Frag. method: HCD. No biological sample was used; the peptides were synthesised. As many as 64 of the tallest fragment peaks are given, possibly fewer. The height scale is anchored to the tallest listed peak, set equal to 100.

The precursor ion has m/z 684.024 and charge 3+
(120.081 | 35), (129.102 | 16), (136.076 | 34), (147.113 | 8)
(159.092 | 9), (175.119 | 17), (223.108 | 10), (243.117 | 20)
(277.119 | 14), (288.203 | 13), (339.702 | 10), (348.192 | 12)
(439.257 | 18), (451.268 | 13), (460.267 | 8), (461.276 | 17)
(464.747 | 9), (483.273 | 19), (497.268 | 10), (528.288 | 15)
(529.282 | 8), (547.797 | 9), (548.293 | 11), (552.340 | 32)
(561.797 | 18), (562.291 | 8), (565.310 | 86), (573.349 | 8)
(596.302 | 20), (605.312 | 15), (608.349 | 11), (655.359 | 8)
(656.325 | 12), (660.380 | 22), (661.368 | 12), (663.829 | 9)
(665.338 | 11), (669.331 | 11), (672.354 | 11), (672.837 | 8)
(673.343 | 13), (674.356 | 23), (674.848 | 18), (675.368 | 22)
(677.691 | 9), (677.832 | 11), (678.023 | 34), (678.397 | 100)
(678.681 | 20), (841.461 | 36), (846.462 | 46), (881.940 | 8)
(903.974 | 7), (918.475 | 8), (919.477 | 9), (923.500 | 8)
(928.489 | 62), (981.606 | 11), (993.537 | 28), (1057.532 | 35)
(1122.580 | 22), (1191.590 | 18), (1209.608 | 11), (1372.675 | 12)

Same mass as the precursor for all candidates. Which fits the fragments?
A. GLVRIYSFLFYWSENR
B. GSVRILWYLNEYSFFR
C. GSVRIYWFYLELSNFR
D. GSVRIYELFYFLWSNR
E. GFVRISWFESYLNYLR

E, that is, GFVRISWFESYLNYLR.

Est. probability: 99%
Assigned peaks:
120.081 → immonium F
136.076 → immonium Y
159.092 → immonium W
175.119 → y1+
277.119 → internal FE
288.203 → y2+
339.702 → y5++
451.268 → y3+
460.267 → b4+
464.747 → y7++
497.268 → b8++
548.293 → y4-NH3+
561.797 → b9++
565.310 → y4+
573.349 → b5+
596.302 → b10-H2O++
605.312 → b10++
660.380 → b6+
661.368 → y5-NH3+
677.832 → b11-H2O++
678.023 → precursor-H2O+++
678.397 → y5+
841.461 → y6+
846.462 → b7+
881.940 → b14++
923.500 → y14++
928.489 → y7+
993.537 → b8+
1057.532 → y8+
1122.580 → b9+
1191.590 → b10-H2O+
1209.608 → b10+
1372.675 → b11+